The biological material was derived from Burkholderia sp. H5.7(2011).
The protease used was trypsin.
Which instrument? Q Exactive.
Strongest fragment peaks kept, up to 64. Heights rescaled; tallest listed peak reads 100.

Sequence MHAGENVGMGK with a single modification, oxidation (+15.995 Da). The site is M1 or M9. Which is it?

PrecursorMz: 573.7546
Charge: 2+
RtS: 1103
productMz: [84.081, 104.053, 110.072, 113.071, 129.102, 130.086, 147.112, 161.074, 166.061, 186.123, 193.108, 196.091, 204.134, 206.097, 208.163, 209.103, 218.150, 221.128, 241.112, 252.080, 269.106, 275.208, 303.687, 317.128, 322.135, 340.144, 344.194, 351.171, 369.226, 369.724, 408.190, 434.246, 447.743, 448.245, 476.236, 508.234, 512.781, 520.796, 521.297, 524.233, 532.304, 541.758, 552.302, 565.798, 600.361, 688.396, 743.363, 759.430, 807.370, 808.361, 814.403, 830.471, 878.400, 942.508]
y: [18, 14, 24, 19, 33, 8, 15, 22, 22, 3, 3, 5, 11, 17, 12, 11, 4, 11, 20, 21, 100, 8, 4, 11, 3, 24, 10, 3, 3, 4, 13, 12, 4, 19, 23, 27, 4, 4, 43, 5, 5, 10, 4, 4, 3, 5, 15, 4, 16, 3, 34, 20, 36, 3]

There is a fit between b2 at 269.106, y10++ at 508.234 and y9 at 878.400 and M9, and none between b2 at 269.106, y10++ at 508.234 and y9 at 878.400 and M1. The site is M9, that is, MHAGENVGM[Oxidation]GK.

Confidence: high
Interpreted peaks:
| m/z | ion |
|---|---|
| 84.081 | Imm-K-NH3 |
| 104.053 | Imm-M |
| 110.072 | Imm-H |
| 129.102 | y1-H2O |
| 130.086 | y1-NH3 |
| 147.112 | y1 |
| 186.123 | y2-H2O |
| 204.134 | y2 |
| 209.103 | internal HA |
| 241.112 | a2 |
| 269.106 | b2 |
| 322.135 | b3-H2O |
| 340.144 | b3 |
| 344.194 | y4-CH4SO |
| 351.171 | y3 |
| 408.190 | y4 |
| 476.236 | y10-CH4SO++ |
| 508.234 | y10++ |
| 541.758 | precursor-CH4SO++ |
| 743.363 | y8-CH4SO |
| 807.370 | y8 |
| 814.403 | y9-CH4SO |
| 878.400 | y9 |